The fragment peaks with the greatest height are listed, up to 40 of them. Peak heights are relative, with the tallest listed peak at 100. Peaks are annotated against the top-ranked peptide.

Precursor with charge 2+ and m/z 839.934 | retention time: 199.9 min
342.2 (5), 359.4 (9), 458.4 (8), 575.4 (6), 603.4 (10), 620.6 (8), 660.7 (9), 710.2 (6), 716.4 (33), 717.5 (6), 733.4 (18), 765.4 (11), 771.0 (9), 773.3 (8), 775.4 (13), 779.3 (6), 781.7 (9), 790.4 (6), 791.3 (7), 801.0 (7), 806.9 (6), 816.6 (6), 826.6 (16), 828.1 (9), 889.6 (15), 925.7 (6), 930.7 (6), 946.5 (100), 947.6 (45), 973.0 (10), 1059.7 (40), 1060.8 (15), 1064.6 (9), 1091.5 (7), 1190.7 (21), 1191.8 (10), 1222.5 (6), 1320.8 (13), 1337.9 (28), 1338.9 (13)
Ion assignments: 946.5 -> y9; 947.6 -> y9 isotope; 1059.7 -> y10; 716.4 -> b7-NH3; 1337.9 -> y12; 1190.7 -> y11; 733.4 -> b7; 1060.8 -> y10 isotope; 889.6 -> y8; 775.4 -> y7; 1320.8 -> b13; 1338.9 -> y12 isotope; 1191.8 -> y11 isotope; 603.4 -> b6-NH3; 660.7 -> y6 or y12-H2O++; 359.4 -> y3; 620.6 -> b6; 773.3 -> b8-NH3; 458.4 -> y4; 710.2 -> y13-H2O++; 790.4 -> b8; 717.5 -> b7-NH3 isotope; 342.2 -> b4
Best match: AGNVFMIGNDAMVVLK
P(correct): 99%
Calculated monoisotopic mass: 1677.8582 Da
Explained intensity: 77%
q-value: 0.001
Precursor neutral mass: 1677.853 Da
Stretches of unproven order: A1-V4, D10-M12, V14-K16

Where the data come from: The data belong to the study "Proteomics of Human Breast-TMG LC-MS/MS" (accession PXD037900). Experimental condition: organism: Homo sapiens; material: decellularized breast tissue extracellular matrix; method: nanoLC-MS/MS, LTQ-Orbitrap Elite. The proteins were cleaved with trypsin. MS/MS fragmentation: CID. Fragment m/z values are accurate only to about 0.5.